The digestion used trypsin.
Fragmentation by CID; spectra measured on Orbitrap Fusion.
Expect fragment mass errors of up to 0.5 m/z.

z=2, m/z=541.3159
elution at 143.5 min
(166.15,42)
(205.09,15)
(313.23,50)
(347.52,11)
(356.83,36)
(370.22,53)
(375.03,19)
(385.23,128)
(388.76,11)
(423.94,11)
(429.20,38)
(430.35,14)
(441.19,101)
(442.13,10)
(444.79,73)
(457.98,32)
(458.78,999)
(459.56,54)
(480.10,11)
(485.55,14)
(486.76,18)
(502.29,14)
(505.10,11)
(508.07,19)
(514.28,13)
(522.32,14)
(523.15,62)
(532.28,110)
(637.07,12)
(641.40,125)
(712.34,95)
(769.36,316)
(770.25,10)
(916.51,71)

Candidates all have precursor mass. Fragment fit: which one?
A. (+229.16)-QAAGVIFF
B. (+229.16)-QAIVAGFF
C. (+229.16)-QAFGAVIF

Answer: B

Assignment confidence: confident
Ions assigned:
mz,ion
166.15,y1
313.23,y2
370.22,y3
429.20,b2
430.35,b2 13C
441.19,y4
442.13,y4 13C
532.28,parent-H2O^2
641.40,b4
712.34,b5
769.36,b6
770.25,b6 13C
916.51,b7